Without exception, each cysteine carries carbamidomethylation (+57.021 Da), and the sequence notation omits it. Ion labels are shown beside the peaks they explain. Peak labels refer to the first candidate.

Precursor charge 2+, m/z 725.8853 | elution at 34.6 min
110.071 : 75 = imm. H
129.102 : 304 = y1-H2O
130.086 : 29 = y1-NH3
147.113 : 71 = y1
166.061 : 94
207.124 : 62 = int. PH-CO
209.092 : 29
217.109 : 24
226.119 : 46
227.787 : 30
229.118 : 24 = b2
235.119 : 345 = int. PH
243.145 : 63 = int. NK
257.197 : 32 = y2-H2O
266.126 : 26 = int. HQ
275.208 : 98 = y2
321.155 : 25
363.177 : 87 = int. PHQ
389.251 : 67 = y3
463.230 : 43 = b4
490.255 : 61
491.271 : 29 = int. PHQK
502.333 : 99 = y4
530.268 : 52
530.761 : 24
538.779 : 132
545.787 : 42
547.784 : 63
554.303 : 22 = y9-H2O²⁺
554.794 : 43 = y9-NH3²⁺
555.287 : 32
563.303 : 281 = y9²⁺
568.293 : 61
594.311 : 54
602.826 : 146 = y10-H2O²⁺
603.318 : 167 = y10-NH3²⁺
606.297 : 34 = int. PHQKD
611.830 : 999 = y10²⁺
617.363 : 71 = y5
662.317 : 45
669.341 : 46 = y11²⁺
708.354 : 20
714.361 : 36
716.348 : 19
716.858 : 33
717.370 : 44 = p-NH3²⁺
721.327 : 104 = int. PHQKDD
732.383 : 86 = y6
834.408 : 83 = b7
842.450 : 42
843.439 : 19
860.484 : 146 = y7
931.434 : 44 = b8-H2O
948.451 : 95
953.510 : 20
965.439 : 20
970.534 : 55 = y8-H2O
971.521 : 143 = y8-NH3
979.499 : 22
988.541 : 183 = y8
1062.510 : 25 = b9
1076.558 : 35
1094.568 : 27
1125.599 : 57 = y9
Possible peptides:
  LDPHQKDDINKK, probability 0.99
PTMs: none | Elemental formula: C62H103N19O21 | Calculated mass: 1449.7576 Da | Precursor mass error: -1.1 ppm | Share of listed intensity explained: 78% | Cleavages seen: 11 of 11 | Neutral mass: 1449.756 Da | Residues the ladder does not order: none

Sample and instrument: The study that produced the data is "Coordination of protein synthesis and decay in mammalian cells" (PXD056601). The biological source of the sample is Mus musculus. Protease used: trypsin. Instrument = Orbitrap Exploris 480; fragmentation = HCD.